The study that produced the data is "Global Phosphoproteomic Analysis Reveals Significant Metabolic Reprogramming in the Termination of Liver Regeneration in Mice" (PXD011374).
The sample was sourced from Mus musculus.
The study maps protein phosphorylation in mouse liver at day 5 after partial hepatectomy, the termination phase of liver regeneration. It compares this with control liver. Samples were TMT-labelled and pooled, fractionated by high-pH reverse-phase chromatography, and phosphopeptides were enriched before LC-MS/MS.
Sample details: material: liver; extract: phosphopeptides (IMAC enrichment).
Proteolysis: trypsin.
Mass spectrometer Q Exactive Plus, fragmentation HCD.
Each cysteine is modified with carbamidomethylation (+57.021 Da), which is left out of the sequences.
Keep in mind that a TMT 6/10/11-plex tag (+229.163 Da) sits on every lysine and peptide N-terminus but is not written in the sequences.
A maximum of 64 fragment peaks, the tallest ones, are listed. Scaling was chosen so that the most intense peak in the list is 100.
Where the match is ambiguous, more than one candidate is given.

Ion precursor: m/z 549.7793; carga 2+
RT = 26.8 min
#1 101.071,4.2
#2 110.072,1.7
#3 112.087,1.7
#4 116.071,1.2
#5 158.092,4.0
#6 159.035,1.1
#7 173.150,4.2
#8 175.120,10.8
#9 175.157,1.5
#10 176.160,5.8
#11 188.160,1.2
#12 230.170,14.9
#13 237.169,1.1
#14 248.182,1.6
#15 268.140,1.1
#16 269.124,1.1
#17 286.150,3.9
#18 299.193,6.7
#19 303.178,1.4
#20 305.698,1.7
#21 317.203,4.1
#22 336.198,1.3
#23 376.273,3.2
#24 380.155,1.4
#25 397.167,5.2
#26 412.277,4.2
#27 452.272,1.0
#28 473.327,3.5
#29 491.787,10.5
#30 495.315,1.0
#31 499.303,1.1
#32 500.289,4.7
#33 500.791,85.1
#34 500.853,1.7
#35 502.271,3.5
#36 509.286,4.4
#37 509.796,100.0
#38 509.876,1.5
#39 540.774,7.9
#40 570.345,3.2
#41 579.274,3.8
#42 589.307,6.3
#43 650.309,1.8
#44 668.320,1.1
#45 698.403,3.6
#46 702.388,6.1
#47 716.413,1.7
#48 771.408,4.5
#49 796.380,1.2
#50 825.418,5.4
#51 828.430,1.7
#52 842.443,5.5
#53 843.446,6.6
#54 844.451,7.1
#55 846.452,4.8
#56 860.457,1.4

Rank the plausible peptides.
S(ph)ISAQQR
Certainty: 99%

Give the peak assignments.
101.071 = imm Q, 112.087 = imm R-NH3, 158.092 = y1-NH3, 175.120 = y1, 230.170 = cleaved tag, 286.150 = y2-NH3, 303.178 = y2, 397.167 = b1, 412.277 = b2-H3PO4, 499.303 = b3-H3PO4, 500.791 = prec-H3PO4++, 502.271 = y4, 540.774 = prec-H2O++, 570.345 = b4-H3PO4, 579.274 = b3-H2O, 589.307 = y5, 650.309 = b4-H2O, 668.320 = b4, 698.403 = b5-H3PO4, 702.388 = y6, 796.380 = b5

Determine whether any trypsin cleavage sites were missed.
It has none.

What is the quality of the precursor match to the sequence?
The theoretical m/z is 549.7789, which gives an error of +0.7 ppm.

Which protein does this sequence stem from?
Rho guanine nucleotide exchange factor 40 (Arhgef40, Q3UPH7), residues 1080 to 1086.